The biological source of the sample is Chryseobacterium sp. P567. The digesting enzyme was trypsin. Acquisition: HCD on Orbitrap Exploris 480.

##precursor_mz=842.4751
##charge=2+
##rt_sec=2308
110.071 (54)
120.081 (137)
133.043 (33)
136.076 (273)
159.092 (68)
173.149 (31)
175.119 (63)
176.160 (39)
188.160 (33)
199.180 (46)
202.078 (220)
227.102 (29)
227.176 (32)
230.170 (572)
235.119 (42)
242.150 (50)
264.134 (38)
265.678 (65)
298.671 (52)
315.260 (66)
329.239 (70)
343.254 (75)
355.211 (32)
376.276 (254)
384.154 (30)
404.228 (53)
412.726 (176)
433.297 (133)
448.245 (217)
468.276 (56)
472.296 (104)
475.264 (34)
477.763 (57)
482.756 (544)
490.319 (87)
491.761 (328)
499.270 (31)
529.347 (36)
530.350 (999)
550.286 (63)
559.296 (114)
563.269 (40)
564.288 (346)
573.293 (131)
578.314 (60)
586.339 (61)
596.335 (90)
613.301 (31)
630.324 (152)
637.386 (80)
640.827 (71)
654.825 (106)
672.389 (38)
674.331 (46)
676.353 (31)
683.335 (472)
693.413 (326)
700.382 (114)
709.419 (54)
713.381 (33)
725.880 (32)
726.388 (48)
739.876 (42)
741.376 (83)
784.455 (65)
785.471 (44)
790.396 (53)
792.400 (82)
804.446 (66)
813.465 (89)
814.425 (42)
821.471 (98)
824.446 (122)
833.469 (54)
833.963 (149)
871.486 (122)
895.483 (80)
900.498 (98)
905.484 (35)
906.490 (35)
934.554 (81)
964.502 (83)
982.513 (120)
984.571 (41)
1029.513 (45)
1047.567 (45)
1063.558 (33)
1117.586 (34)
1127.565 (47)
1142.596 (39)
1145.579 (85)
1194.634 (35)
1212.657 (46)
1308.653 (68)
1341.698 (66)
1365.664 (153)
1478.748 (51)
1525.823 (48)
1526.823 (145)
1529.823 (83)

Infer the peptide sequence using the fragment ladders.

The precursor appears at m/z 842.4751 with charge 2+; its neutral mass is 1682.936 Da.

y series, C-terminal end first, starting from the mass of water plus a proton (19.018):
y1 376.276: +357.258 = K(+229.16)
y2 490.319: +114.043 = N
y3 637.386: +147.067 = F
y4 784.455: +147.069 = F
y5 871.486: +87.031 = S
y6 984.571: +113.085 = L/I
y8 1212.657: +228.086 = possibly M + P, or N + N (order not shown)
y9 1341.698: +129.041 = E
Between the last y ion and the whole peptide (MH+): 342.24 = L/I with the terminal +229.16

The b ladder begins at 1.007 (a proton) and is read from the N-terminus:
b1 343.254: +342.247 = L/I with the terminal +229.16
b2 472.296: +129.042 = E
b3 586.339: +114.043 = N
b4 700.382: +114.043 = N
b5 813.465: +113.083 = L/I
b6 900.498: +87.033 = S
b7 1047.567: +147.069 = F
b8 1194.634: +147.067 = F
Remainder from the last b ion to MH+ minus water: 471.30 = possibly K(+229.16) + N (order not shown)

The spectrum matches (+229.16)-LENNLSFFNK(+229.16), whose calculated mass is 1682.940 Da. The mass differences alone cannot distinguish L from I.

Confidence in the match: 0.99
Peak identities:
- y1, 376.276
- y2, 490.319
- y3, 637.386
- y4, 784.455
- y5, 871.486
- y6, 984.571
- y8, 1212.657
- y9, 1341.698
- b1, 343.254
- b2, 472.296
- b3, 586.339
- b4, 700.382
- b5, 813.465
- b6, 900.498
- b7, 1047.567
- b8, 1194.634
- a1, 315.260
- a4, 672.389
- a5, 785.471
- prec-H2O²⁺, 833.469
- prec-NH3²⁺, 833.963
- imm. F, 120.081
- tag ion, 230.170